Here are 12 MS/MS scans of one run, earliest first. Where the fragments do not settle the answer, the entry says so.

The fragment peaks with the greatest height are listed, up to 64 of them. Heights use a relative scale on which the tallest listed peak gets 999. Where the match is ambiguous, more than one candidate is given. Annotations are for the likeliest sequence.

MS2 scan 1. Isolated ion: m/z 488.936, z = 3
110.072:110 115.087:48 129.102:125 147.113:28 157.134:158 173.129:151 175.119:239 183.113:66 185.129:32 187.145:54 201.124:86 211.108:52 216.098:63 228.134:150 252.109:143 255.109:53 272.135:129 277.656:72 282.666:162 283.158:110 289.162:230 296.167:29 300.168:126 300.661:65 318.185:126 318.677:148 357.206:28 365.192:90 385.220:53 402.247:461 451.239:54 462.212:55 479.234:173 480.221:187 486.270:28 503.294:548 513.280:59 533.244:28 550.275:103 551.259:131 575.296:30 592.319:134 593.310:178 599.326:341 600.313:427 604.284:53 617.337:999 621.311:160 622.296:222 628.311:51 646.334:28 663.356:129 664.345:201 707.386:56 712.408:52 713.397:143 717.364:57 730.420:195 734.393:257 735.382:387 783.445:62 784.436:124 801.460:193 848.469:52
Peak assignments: {"175.119": "y1 +R", "289.162": "y2 +N", "402.247": "y3 +L", "503.294": "y4 +T", "617.337": "y5 +N", "730.420": "y6 +L", "801.460": "y7 +A", "451.239": "y12+++", "228.134": "b2 +IN", "365.192": "b3 +H", "480.221": "b4 +N(deam)", "593.310": "b5 +I", "664.345": "b6 +A", "735.382": "b7 +A", "848.469": "b8 +L", "272.135": "y2-NH3", "385.220": "y3-NH3", "486.270": "y4-NH3", "599.326": "y5-H2O", "600.313": "y5-NH3", "300.168": "y5-H2O++", "300.661": "y5-NH3++", "712.408": "y6-H2O", "713.397": "y6-NH3", "357.206": "y6-NH3++", "783.445": "y7-H2O", "784.436": "y7-NH3", "211.108": "b2-NH3", "462.212": "b4-H2O", "575.296": "b5-H2O", "646.334": "b6-H2O", "717.364": "b7-H2O", "707.386": "a7", "157.134": "internal-IA-CO", "185.129": "internal-IA", "216.098": "internal-NT", "252.109": "internal-NH", "110.072": "imm(H)"}
Suggested sequence: INHN(deam)IAALNTLNR
How sure: good

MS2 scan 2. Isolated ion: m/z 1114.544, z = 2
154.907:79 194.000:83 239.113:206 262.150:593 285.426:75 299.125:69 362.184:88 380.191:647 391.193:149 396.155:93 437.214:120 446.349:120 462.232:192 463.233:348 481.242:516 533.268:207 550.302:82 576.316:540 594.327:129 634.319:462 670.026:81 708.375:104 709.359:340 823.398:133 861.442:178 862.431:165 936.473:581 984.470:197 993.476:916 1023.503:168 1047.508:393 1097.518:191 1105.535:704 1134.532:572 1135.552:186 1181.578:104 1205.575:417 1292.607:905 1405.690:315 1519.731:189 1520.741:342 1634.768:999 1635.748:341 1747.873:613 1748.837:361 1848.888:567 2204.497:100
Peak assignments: {"262.150": "y2 +SR", "391.193": "y3 +E", "462.232": "y4 +A", "533.268": "y5 +A", "634.319": "y6 +T", "861.442": "y8 +NL", "1047.508": "y10 +GE", "1134.532": "y11 +S", "1205.575": "y12 +A", "1292.607": "y13 +S", "1405.690": "y14 +L", "1519.731": "y15 +N", "1634.768": "y16 +N(deam)", "1747.873": "y17 +I", "1848.888": "y18 +T", "993.476": "y19++ +H", "380.191": "b3 +LEH", "481.242": "b4 +T", "594.327": "b5 +I", "709.359": "b6 +N(deam)", "823.398": "b7 +N", "936.473": "b8 +L", "1023.503": "b9 +S", "1181.578": "b11 +AS", "984.470": "y19-H2O++", "362.184": "b3-H2O", "463.233": "b4-H2O", "576.316": "b5-H2O", "1748.837": "b17-H2O", "1105.535": "precursor-H2O++", "239.113": "internal-HT", "1520.741": "y15 isotope"}
Suggested sequence: LEHTIN(deam)NLSASGENLTAAESR
How sure: good
Could also be: LEHTINN(deam)LSASGENLTAAESR, speculative
The doubt is over which residue is modified.

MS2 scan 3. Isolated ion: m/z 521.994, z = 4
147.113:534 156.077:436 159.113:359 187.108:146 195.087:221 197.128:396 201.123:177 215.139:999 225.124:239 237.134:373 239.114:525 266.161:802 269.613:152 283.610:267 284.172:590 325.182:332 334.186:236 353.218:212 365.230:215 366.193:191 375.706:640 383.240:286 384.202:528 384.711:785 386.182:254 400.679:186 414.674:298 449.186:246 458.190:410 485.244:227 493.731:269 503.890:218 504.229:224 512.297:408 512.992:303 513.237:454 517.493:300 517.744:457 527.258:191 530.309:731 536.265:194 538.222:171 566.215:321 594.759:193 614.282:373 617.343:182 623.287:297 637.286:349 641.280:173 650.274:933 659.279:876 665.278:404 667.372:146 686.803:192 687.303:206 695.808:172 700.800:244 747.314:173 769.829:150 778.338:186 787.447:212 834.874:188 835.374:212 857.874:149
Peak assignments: {"147.113": "y1 +K", "284.172": "y2 +H", "383.240": "y3 +V", "530.309": "y4 +F", "667.372": "y5 +H", "334.186": "y5++", "384.711": "y6++ +T", "536.265": "y9++ +STD", "566.215": "b5", "665.278": "b6 +V", "778.338": "b14++", "266.161": "y2-H2O", "365.230": "y3-H2O", "512.297": "y4-H2O", "375.706": "y6-H2O++", "527.258": "y9-H2O++", "834.874": "y14-H2O++", "225.124": "b2-H2O", "215.139": "a2", "538.222": "a5", "637.286": "a6", "517.493": "precursor-H2O++++", "517.744": "precursor-NH3++++", "384.202": "internal-HFV", "386.182": "internal-THF", "835.374": "y14-H2O++ isotope"}
Suggested sequence: ELGVEVYSVSTDTHFVHK, carrying a calcium ion in place of two protons (+37.947 Da) at an undetermined site
How sure: good

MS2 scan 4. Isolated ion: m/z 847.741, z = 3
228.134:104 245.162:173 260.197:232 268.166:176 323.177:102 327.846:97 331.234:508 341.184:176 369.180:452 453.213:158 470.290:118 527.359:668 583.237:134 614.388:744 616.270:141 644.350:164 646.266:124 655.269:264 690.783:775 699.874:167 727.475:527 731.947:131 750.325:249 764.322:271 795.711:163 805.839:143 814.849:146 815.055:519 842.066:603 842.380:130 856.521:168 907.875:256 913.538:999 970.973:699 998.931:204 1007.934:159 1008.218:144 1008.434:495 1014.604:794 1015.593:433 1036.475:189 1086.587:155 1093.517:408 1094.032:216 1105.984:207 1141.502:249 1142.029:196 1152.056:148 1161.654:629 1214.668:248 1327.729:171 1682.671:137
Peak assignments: {"260.197": "y2 +LK", "331.234": "y3 +A", "527.359": "y5 +PV", "614.388": "y6 +S", "727.475": "y7 +I", "856.521": "y8 +E", "913.538": "y9 +G", "1161.654": "y11 +FT", "970.973": "y18++", "1036.475": "y19++ +M", "1093.517": "y20++ +N", "795.711": "y22+++ +AQ", "228.134": "b3 +VGA", "583.237": "b10++", "655.269": "b12++ +SG", "690.783": "b13++ +A", "764.322": "b14++ +F", "814.849": "b15++ +T", "907.875": "b17++ +GE", "1007.934": "b19++ +IS", "1105.984": "b21++ +PV", "1141.502": "b22++ +A", "1214.668": "y12-H2O", "453.213": "b5-NH3", "646.266": "b12-H2O++", "805.839": "b15-H2O++", "998.931": "b19-H2O++", "842.066": "precursor-NH3+++", "268.166": "internal-PVA"}
Suggested sequence: VGAQNMHFEESGAFTGEISPVALK with a sodium ion in place of a proton (+21.982 Da); the site is not settled
How sure: good

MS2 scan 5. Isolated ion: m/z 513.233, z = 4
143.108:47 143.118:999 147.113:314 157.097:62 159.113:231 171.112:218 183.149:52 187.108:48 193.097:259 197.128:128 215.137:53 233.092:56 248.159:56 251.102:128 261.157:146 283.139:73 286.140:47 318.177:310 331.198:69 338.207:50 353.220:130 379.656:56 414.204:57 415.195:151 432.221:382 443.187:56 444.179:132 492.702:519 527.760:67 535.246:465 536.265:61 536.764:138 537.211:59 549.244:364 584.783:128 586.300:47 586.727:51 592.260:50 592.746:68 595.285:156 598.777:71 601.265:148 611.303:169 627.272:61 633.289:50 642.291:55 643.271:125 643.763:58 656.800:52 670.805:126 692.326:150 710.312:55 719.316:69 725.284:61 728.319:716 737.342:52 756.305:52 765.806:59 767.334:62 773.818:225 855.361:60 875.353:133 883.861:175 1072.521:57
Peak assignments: {"147.113": "y1 +K", "261.157": "y2 +N", "318.177": "y3 +G", "432.221": "y4 +N", "595.285": "y5 +Y", "710.312": "y6 +D", "767.334": "y7 +G", "773.818": "y14++", "855.361": "y15++ +Y", "883.861": "y16++ +G", "171.112": "b2 +GI", "415.195": "y4-NH3", "875.353": "y16-NH3++", "143.118": "a2"}
Suggested sequence: GILGYSEEPLVSGDYNGNK and a calcium ion in place of two protons (+37.947 Da), position not fixed by the fragments
How sure: good

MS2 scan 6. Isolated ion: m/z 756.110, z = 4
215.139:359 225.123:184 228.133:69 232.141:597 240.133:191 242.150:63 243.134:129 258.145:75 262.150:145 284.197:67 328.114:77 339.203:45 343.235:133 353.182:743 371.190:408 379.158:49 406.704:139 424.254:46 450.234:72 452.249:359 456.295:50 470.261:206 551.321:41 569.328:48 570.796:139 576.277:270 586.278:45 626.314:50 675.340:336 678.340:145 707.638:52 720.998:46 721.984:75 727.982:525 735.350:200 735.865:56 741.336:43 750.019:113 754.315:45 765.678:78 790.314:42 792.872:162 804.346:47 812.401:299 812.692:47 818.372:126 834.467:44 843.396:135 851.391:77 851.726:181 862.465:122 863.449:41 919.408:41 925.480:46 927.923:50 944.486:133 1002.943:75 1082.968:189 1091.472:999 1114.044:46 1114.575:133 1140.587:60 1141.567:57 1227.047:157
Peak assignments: {"232.141": "y2 +GR", "576.277": "y5 +TQD", "675.340": "y6 +V", "812.401": "y7 +H", "406.704": "y7++", "925.480": "y8 +I", "1140.587": "y11 +GSA", "570.796": "y11++", "678.340": "y13++ +SQ", "735.350": "y14++ +N", "792.872": "y15++ +D", "843.396": "y16++ +T", "1091.472": "y20++", "727.982": "y20+++", "765.678": "y21+++ +I", "1227.047": "y23++ +SA", "818.372": "y23+++", "851.391": "y24+++ +V", "243.134": "b2 +EI", "371.190": "b3 +Q", "470.261": "b4 +V", "569.328": "b5 +V", "626.314": "y12-NH3++", "1082.968": "y20-NH3++", "225.123": "b2-H2O", "353.182": "b3-H2O", "452.249": "b4-H2O", "551.321": "b5-H2O", "215.139": "a2", "228.133": "internal-QV", "240.133": "internal-VSA-H2O", "242.150": "internal-IQ", "258.145": "internal-VSA", "851.726": "y24+++ isotope"}
Suggested sequence: EIQVVSAIPDDFTDNSQGSAIHVTQDGR with a sodium ion in place of a proton (+21.982 Da); the site is not settled
How sure: good

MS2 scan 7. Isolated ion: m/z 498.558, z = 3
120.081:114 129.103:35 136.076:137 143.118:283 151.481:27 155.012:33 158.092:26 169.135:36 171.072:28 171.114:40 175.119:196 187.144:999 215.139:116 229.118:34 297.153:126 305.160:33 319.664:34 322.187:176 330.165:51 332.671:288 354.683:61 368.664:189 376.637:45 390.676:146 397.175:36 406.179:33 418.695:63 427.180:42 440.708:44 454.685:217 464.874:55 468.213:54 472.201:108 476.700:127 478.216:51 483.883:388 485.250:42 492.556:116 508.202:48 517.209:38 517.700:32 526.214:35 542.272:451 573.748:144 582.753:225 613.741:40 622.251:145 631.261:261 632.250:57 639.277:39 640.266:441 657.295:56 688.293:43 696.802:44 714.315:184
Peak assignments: {"175.119": "y1 +R", "322.187": "y2 +F", "485.250": "y3 +Y", "542.272": "y4 +G", "657.295": "y5 +D", "714.315": "y6 +G", "526.214": "y9++ +AID(ca)", "582.753": "y10++ +L", "640.266": "y11++ +D", "427.180": "y11+++", "696.802": "y12++ +L", "464.874": "y12+++", "215.139": "b2 +TL", "330.165": "b3 +D", "158.092": "y1-NH3", "305.160": "y2-NH3", "517.209": "y9-H2O++", "517.700": "y9-NH3++", "573.748": "y10-H2O++", "631.261": "y11-H2O++", "688.293": "y12-NH3++", "187.144": "a2", "492.556": "precursor-H2O+++", "229.118": "internal-LD", "120.081": "imm(F)", "136.076": "imm(Y)"}
Suggested sequence: TLDLAIDGDGYFR, carrying a calcium ion in place of two protons (+37.947 Da) at an undetermined site
How sure: good

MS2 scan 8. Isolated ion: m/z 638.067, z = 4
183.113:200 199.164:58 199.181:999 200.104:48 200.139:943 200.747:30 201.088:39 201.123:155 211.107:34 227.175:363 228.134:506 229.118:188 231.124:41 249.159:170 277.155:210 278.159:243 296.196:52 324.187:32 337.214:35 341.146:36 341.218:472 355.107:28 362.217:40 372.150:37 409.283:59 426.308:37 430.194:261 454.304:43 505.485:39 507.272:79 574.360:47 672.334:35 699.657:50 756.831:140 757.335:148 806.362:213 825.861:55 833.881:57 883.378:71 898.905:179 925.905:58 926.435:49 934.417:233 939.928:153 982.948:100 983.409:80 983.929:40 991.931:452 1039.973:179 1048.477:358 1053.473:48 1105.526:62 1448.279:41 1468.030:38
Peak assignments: {"430.194": "y4", "756.831": "y14++", "806.362": "y15++ +V", "898.905": "y17++ +NA", "934.417": "y18++ +A", "991.931": "y19++ +D", "1048.477": "y20++ +I", "227.175": "b2 +LL", "341.218": "b3 +N", "454.304": "b4 +I", "200.104": "y2-H2O", "201.088": "y2-NH3", "925.905": "y18-NH3++", "983.409": "y19-NH3++", "1039.973": "y20-NH3++", "324.187": "b3-NH3", "199.181": "a2", "426.308": "a4", "200.139": "internal-LN-CO", "201.123": "internal-ID-CO", "228.134": "internal-LN", "229.118": "internal-ID", "341.146": "internal-PDQ", "372.150": "internal-DANA", "757.335": "y14++ isotope"}
Suggested sequence: LLNIIDANAVLDKESSQSAVPDQA + a calcium ion in place of two protons (+37.947 Da) (site open)
How sure: tentative

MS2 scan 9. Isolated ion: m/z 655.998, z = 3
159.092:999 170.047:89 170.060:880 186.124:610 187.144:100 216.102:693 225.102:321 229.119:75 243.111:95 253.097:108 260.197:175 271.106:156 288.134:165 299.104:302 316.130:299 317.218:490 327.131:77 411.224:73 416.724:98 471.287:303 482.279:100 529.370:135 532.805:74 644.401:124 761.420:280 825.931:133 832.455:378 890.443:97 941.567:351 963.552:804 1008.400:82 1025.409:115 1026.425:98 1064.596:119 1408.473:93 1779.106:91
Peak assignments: no ion series assigned
Suggested sequence: no confident match

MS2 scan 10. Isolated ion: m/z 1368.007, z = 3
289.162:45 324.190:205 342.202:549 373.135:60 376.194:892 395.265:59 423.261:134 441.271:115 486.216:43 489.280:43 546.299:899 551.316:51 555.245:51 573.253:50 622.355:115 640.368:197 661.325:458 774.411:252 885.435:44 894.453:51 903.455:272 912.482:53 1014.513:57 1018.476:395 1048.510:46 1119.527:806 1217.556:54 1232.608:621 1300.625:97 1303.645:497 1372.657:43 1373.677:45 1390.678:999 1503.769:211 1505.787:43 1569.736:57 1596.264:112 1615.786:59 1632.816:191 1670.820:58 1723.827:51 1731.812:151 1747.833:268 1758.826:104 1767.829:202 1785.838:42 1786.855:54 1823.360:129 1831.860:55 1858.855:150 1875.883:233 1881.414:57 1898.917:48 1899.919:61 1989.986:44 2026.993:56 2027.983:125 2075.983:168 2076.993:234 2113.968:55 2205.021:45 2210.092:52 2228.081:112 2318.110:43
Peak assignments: {"289.162": "y2 +NR", "376.194": "y3 +S", "489.280": "y4 +I", "546.299": "y5 +G", "661.325": "y6 +D", "774.411": "y7 +I", "903.455": "y8 +E", "1018.476": "y9 +D", "1119.527": "y10 +T", "1232.608": "y11 +L", "1303.645": "y12 +A", "1390.678": "y13 +S", "1503.769": "y14 +I", "1632.816": "y15 +E", "1747.833": "y16 +D", "1875.883": "y17 +Q", "2075.983": "y19 +SI", "1731.812": "y32++", "342.202": "b3 +ELV", "441.271": "b4 +V", "640.368": "b6 +QA", "912.482": "b9 +GNT", "1670.820": "b16", "1785.838": "b17 +D", "1898.917": "b18 +L", "2026.993": "b19 +Q", "885.435": "y8-H2O", "1372.657": "y13-H2O", "1373.677": "y13-NH3", "1615.786": "y15-NH3", "1858.855": "y17-NH3", "1758.826": "y33-NH3++", "324.190": "b3-H2O", "423.261": "b4-H2O", "551.316": "b5-H2O", "622.355": "b6-H2O", "894.453": "b9-H2O", "1767.829": "b17-H2O", "1048.510": "b20-H2O++", "2210.092": "b21-NH3", "373.135": "internal-QDE", "486.216": "internal-IQDE", "1786.855": "b17 isotope", "1899.919": "b18 isotope", "2027.983": "b19 isotope", "2076.993": "y19 isotope"}
Suggested sequence: ELVVQAGNTGTQDK(cam)ATDLQSIQDEISALTDEIDGISNR
How sure: fair
Could also be: ELVVQAGNTGTQD(cam)KATDLQSIQDEISALTDEIDGISNR, speculative
The doubt is over which residue is modified.

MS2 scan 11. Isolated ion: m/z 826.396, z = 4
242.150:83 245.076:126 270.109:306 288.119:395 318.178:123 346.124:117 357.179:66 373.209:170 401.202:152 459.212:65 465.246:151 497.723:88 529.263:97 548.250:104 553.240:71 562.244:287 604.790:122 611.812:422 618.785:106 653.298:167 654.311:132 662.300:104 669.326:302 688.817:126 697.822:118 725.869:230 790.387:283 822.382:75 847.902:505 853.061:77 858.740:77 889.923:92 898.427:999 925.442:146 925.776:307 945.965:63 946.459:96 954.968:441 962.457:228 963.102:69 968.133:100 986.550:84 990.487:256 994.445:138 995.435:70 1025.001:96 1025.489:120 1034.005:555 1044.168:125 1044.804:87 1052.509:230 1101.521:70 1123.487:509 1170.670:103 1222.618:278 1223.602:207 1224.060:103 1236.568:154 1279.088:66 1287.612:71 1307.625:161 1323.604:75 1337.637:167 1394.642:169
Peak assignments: {"318.178": "y3 +NGK", "465.246": "y4 +F", "1052.509": "y9", "1222.618": "y11 +GI", "611.812": "y11++", "1337.637": "y12 +D", "669.326": "y12++", "725.869": "y13++ +I", "790.387": "y14++ +E", "847.902": "y15++ +D", "898.427": "y16++ +T", "954.968": "y17++ +L", "990.487": "y18++ +A", "1034.005": "y19++ +S", "1287.612": "y23++", "858.740": "y23+++", "925.442": "y25+++ +SI", "968.133": "y26+++ +Q", "1044.168": "y28+++ +DL", "288.119": "b3 +ATD", "401.202": "b4 +L", "529.263": "b5 +Q", "994.445": "b9", "1123.487": "b10 +E", "1236.568": "b11 +I", "1323.604": "b12 +S", "1394.642": "b13 +A", "945.965": "y17-H2O++", "946.459": "y17-NH3++", "1025.001": "y19-H2O++", "1025.489": "y19-NH3++", "1279.088": "y23-NH3++", "270.109": "b3-H2O", "373.209": "a4", "1101.521": "precursor+++", "242.150": "internal-LQ", "245.076": "internal-DE", "346.124": "internal-TDE", "357.179": "internal-DLQ", "459.212": "internal-LTDE", "925.776": "y25+++ isotope"}
Suggested sequence: ATDLQSIQDEISALTDEIDGISNRTEFNGK, carrying a sodium ion in place of a proton (+21.982 Da) at an undetermined site
How sure: good

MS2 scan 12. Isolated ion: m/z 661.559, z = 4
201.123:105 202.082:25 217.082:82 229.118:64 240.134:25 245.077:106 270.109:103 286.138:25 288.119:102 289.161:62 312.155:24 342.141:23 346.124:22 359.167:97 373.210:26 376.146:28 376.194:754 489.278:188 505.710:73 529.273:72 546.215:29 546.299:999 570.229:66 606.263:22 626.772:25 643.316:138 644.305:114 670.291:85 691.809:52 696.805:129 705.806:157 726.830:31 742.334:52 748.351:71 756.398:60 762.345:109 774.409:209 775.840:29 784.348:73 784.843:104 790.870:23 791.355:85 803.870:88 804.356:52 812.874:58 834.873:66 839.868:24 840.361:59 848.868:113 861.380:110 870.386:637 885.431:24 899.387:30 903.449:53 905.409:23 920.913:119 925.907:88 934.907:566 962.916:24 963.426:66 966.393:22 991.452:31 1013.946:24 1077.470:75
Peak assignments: {"376.194": "y3 +NSR", "489.278": "y4 +L", "546.299": "y5 +G", "790.870": "y14++", "791.355": "b14++", "848.868": "b15++ +D", "359.167": "y3-NH3", "529.273": "y5-NH3", "839.868": "b15-H2O++", "840.361": "b15-NH3++", "925.907": "b17-NH3++"}
Suggested sequence: YGHHGLGVNQN(deam)QQFDNGVMGLNSR
How sure: speculative
Could also be: YGHHGLGVN(deam)QNQQFDNGVMGLNSR, speculative; YGHHGLGVNQNQQFDN(deam)GVMGLNSR, speculative; YGHHGLGVNQNQQFDNGVMGLNSR selected as M+1, speculative

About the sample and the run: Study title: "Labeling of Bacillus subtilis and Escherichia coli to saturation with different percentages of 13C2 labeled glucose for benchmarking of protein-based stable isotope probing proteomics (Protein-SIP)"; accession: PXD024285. Organisms in this study: Escherichia coli and Bacillus subtilis subsp. subtilis 6051-HGW. Sample conditions: strain: ATCC 6051; material: cells; medium: Bacillus minimal medium with glucose; treatment: glucose-2-13C labeling; dose: 0% 13C2 glucose (natural abundance). The peptides result from digestion with trypsin. Tandem mass spectra were obtained on Q Exactive Plus by means of HCD fragmentation.